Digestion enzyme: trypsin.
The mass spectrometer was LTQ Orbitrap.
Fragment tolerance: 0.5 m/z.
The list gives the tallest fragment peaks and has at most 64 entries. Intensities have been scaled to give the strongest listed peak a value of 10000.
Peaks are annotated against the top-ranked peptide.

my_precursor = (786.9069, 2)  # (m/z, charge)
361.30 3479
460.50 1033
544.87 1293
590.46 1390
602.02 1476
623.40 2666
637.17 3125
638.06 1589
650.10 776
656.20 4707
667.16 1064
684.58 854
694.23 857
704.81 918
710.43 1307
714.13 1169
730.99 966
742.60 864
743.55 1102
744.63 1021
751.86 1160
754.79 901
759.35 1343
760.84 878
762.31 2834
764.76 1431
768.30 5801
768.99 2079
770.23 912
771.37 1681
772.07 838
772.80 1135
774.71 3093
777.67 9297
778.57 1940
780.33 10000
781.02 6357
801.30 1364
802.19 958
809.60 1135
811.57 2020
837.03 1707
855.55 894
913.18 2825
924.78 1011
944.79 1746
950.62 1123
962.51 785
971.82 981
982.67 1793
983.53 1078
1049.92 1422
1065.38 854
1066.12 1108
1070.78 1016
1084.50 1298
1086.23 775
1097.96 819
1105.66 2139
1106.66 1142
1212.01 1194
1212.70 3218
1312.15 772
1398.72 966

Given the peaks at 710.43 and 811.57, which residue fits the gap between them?
The gap amounts to 101.14; the matching residue is threonine (T) at residue mass 101.05.

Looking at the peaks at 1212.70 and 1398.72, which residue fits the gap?
Gap of 186.02 observed, consistent with residue mass 186.08 for tryptophan (W).

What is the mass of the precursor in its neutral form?
Result 1571.799 Da; calc: (m/z − 1.00728) × 2.

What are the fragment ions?
y2 361.30
y4 623.40
y5 710.43
y6 811.57
b9 950.62
b11 1212.70
b12 1398.72
parent-H2O^2 777.67

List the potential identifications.
  ATTFEVLTSYVWR [99%]

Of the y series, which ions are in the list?
y2, y4, y5 and y6.

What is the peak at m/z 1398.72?
Identity of m/z 1398.72: b12 - the first 12 residues (ATTFEVLTSYVW), charge 1+.